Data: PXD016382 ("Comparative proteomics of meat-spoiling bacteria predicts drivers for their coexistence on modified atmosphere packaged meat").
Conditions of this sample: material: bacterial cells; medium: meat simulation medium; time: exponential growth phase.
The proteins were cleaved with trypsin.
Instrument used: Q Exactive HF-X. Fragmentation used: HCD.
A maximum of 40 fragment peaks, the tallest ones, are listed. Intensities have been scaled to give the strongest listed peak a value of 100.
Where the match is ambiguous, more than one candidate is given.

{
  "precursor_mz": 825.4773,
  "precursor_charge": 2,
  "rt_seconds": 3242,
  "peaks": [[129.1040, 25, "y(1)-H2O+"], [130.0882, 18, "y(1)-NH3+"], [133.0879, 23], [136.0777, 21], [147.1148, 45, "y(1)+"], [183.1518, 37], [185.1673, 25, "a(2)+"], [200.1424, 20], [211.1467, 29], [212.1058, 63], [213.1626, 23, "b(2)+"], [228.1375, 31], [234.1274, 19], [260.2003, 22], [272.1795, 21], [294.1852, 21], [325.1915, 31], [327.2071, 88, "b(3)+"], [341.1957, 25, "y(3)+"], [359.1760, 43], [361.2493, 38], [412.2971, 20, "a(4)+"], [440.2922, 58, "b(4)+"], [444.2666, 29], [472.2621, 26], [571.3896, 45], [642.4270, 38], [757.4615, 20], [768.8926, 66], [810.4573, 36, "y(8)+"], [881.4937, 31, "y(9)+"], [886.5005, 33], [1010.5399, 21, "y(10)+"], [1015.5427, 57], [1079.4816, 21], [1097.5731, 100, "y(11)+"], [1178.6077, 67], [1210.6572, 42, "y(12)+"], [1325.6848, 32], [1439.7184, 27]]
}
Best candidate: VINLLSEAGAEVIHGK, probability 99%
Modified residues: none | Intensity explained: 39% | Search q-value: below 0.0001 | Measured neutral mass: 1648.940 Da | Order not fixed by the main ion series: V1-I2, G9-I13, H14-G15
Probable second peptide in the scan: LPNFYEEDAPITIK, charge 2, m/z 825.44; its peaks: b(2)+ at 211.1467, y(2)+ at 260.2003, b(3)+ at 325.1915, y(3)+ at 361.2493, b(4)+ at 472.2621, y(5)+ at 571.3896, y(6)+ at 642.4270, y(8)+ at 886.5005, y(9)+ at 1015.5427, b(9)+ at 1079.4816, y(10)+ at 1178.6077, y(11)+ at 1325.6848, y(12)+ at 1439.7184